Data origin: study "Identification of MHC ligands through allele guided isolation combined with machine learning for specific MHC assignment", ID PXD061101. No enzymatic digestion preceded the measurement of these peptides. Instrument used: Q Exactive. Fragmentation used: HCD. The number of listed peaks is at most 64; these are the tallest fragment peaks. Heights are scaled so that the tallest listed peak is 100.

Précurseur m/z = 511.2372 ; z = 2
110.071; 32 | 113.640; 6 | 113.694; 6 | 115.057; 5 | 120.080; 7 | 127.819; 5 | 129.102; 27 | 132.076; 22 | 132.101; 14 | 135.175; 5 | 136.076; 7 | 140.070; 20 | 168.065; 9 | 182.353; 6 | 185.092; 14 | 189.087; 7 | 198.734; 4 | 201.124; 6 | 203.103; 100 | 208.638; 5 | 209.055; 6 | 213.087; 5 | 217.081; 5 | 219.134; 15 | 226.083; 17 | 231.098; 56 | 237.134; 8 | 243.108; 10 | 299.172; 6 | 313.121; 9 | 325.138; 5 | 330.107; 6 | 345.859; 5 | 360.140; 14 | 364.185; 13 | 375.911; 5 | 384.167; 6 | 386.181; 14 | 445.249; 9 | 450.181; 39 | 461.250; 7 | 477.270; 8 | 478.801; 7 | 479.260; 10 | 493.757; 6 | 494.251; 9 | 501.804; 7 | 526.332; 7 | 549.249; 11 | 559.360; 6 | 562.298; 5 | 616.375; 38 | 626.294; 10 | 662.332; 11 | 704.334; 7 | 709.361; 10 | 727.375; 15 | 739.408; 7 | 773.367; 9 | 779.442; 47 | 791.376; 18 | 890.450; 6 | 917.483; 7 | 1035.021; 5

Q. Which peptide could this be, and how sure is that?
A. TEELVHM(ox)F - confident

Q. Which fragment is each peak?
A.
- H immonium, 110.071
- F immonium, 120.080
- a2, 203.103
- b2-H2O, 213.087
- b2, 231.098
- y2, 313.121
- b3, 360.140
- int(VHM(ox)), 384.167
- y3-CH4SO, 386.181
- y3, 450.181
- int(ELVH), 479.260
- y4, 549.249
- y5, 662.332
- y6-CH4SO, 727.375
- y6-H2O, 773.367
- y6, 791.376

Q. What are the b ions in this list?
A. b2 and b3.

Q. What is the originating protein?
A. DNA methyltransferase 1-associated protein 1 (DMAP1, Q9NPF5), residues 357 to 364.

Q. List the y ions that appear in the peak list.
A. y2, y3, y4, y5 and y6.